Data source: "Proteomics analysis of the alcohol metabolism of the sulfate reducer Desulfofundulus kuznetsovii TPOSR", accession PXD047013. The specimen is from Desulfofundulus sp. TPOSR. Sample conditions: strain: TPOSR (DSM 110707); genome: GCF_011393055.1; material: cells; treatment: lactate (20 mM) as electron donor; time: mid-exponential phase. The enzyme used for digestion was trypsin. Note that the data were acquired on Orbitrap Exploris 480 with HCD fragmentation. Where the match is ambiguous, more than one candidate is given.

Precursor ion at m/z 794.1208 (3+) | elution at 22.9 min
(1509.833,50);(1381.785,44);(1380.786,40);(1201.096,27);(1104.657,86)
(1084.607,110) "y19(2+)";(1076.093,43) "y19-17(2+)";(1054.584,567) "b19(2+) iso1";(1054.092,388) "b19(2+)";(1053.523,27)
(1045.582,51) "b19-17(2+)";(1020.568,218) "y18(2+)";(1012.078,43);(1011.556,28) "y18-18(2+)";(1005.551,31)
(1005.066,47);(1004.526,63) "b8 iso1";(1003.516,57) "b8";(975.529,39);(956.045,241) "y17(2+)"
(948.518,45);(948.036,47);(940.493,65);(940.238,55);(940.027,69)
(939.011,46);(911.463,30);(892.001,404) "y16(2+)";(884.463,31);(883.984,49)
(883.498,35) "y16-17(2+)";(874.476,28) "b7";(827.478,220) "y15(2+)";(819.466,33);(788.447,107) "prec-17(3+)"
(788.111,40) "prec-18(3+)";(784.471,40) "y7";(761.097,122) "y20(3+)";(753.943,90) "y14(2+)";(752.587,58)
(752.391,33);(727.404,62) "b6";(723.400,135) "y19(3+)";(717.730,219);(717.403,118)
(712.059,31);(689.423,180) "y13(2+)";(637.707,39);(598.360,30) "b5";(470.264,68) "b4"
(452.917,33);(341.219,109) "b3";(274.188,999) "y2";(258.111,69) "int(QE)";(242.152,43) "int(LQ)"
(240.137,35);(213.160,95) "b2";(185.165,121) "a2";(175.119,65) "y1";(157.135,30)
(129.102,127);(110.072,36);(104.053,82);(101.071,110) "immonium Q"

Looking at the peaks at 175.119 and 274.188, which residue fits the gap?
A difference of 99.069 is observed; it matches valine (V), residue mass 99.068.

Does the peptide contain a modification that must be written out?
No reportable modification.

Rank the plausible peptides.
VLQEKEFEPLGAVRPVKADVR, probability 0.99